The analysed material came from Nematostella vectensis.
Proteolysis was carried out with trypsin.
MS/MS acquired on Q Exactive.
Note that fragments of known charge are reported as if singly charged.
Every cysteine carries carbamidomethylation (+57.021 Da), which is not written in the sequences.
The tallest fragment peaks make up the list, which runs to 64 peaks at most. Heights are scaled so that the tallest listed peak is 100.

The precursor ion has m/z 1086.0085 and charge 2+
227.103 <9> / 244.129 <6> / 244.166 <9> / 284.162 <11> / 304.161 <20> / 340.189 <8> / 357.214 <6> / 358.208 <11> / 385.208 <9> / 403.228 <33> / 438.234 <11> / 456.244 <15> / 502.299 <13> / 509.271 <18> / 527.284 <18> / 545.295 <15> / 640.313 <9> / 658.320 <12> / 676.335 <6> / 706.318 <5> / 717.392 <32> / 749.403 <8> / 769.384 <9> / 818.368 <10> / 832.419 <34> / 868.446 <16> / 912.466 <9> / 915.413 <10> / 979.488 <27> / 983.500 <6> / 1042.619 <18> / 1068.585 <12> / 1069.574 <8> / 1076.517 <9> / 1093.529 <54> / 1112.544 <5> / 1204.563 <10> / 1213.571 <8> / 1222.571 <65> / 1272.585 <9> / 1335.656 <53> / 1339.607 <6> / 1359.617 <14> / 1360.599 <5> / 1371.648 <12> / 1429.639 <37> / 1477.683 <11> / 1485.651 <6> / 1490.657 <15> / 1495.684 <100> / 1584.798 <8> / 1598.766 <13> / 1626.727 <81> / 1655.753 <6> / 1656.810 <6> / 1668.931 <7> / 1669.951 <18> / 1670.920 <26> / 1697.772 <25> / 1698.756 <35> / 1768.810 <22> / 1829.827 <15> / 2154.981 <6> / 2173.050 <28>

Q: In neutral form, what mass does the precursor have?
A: Applying (m/z − 1.00728) × 2 yields 2170.002 Da.

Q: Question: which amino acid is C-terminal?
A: Arginine (R).

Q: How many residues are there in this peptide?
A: Peptide length = 19 residues.

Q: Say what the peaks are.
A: 244.13 is int TAA; 284.16 is b3-H2O; 304.16 is y2; 357.21 is int LTAA; 385.21 is b4-H2O; 403.23 is y3; 456.24 is b5-H2O; 502.30 is y4; 527.28 is b6-H2O; 545.30 is b6; 658.32 is b7-H2O; 676.34 is b7; 717.39 is y6; 832.42 is y7; 979.49 is y8; 1093.53 is y9; 1204.56 is y10-H2O; 1222.57 is y10; 1335.66 is y11; 1339.61 is b12; 1477.68 is y12-H2O; 1495.68 is y12; 1626.73 is y13; 1697.77 is y14; 1768.81 is b16

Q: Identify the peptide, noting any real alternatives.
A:
- STLTAAMCLENFDSQVVER (confidence 99%)

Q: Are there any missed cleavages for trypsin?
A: The peptide contains none.

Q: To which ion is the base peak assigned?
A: Ion: y12. m/z: 1495.684. Corresponds to the last 12 residues (CLENFDSQVVER), charge 1+.

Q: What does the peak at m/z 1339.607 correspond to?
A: m/z 1339.607 is due to b12, that is, the first 12 residues (STLTAAMCLENF), charge 1+.